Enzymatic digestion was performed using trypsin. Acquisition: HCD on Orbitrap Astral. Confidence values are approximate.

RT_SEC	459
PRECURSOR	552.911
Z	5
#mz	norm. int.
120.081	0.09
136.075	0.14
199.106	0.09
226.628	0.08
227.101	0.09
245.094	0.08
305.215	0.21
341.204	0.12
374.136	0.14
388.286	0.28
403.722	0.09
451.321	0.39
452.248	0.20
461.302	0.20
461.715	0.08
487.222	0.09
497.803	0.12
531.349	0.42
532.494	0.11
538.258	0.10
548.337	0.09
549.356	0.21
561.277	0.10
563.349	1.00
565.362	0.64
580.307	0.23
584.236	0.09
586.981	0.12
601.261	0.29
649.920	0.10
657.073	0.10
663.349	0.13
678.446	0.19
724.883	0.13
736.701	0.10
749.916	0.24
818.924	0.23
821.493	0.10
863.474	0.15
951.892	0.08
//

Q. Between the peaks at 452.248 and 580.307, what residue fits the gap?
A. The spacing of 128.059 matches glutamine (Q), whose residue mass is 128.059.

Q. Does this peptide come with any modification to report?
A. Yes, namely a TMTpro tag on the N-terminus, oxidation on M1, a TMTpro tag on K4, oxidation on M6 and a TMTpro tag on K15.

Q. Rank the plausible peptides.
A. (+304.21)-M(+15.99)QLK(+304.21)PM(+15.99)EINPEMLNK(+304.21)
Confidence: confident, 98%

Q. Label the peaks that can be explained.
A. [(563.349, "b4++"), (565.362, "y2"), (451.321, "y1"), (601.261, "internal PM(+15.99)EIN"), (749.916, "b7++"), (580.307, "b2"), (305.215, "intact tag"), (452.248, "b1"), (678.446, "y3"), (863.474, "b9++"), (374.136, "internal PM(+15.99)E"), (227.101, "internal PE"), (199.106, "internal PE-CO"), (487.222, "internal PM(+15.99)EI"), (548.337, "y2-NH3"), (245.094, "internal PM(+15.99)")]

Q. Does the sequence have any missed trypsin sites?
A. Zero missed sites.

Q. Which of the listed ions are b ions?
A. b1, b2, b4, b7 and b9.

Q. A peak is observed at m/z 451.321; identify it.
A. The ion y1 accounts for m/z 451.321: the last residue (K), charge 1+.